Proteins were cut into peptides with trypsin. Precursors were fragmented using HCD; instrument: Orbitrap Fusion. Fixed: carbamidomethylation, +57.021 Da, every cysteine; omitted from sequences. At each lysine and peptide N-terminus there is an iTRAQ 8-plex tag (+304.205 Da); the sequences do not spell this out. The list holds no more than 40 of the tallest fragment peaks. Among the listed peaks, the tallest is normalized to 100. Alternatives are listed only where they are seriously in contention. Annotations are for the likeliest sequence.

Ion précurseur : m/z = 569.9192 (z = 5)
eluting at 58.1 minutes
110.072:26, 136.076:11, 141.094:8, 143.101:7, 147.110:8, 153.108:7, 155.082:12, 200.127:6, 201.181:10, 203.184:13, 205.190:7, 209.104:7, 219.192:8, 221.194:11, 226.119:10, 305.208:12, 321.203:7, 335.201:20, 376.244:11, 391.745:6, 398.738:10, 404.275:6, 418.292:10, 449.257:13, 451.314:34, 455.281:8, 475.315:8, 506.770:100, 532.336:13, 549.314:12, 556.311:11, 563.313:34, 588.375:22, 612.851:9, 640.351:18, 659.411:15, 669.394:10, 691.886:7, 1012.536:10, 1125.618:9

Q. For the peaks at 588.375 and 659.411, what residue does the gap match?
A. The spacing comes out at 71.036. That corresponds to alanine (A), residue mass 71.037.

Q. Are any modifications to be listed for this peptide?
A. Nope.

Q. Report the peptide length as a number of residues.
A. The peptide has 22 residues.

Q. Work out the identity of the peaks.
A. 506.770 -> b(7)++ | 451.314 -> y(1) | 563.313 -> b(8)++ | 110.072 -> H immonium | 588.375 -> y(2) | 335.201 -> b(4)++ | 640.351 -> b(10)++ | 659.411 -> y(3) | 449.257 -> b(6)++ | 532.336 -> b(3) | 155.082 -> int(PG) | 376.244 -> b(1) | 556.311 -> y(7)++ | 1012.536 -> b(7) | 669.394 -> b(4) | 226.119 -> int(PGA) | 398.738 -> y(4)++ | 1125.618 -> b(8) | 612.851 -> y(8)++ | 475.315 -> b(2) | 455.281 -> y(5)++ | 691.886 -> y(10)++ | 209.104 -> int(HA) | 391.745 -> b(5)++

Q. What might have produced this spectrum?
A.
1. AVGHLDDLPGALSALSDLHAHK (prob. 0.99)

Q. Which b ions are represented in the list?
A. b1, b2, b3, b4, b5, b6, b7, b8 and b10.

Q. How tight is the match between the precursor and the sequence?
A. m/z calculated: 569.9214. Resulting error: -3.9 ppm.

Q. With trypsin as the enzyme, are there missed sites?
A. Missed cleavages: none.